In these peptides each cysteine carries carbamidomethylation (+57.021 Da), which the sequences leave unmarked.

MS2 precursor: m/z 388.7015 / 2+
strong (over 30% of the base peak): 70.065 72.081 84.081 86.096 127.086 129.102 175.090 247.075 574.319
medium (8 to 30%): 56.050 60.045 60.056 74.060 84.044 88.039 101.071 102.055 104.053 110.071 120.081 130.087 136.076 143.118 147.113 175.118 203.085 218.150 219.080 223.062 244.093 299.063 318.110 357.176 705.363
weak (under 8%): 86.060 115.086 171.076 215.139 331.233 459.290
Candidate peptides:
#1 AMDQLAK [very high, 99%]
Mods: none
Elemental formula: C32H57N9O11S
Explained intensity: 48%
Bond coverage: 6 of 6
Protein match: Adipogenesis regulatory factor (ADIRF, Q15847)
Location: 42-48
Organism: Homo sapiens
Order not shown by the fragments: none
Fragment assignments:
* 147.113 = y1
* 218.150 = y2
* 331.233 = y3
* 459.290 = y4
* 574.319 = y5
* 705.363 = y6
* 203.085 = b2
* 318.110 = b3
* 129.102 = y1-H2O
* 130.087 = y1-NH3
* 175.090 = a2
* 357.176 = internal DQL
* 84.044 = imm Q-NH3
* 84.081 = imm K-NH3
* 86.096 = imm L/I
* 88.039 = imm D
* 101.071 = imm Q
* 104.053 = imm M

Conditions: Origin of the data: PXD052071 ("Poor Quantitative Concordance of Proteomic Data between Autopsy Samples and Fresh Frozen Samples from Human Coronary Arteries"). The analysed material came from Homo sapiens. The sample: material: left anterior descending coronary artery, distal segment. Peptides were generated by digestion with trypsin. Fragmentation: HCD; instrument: Q Exactive HF.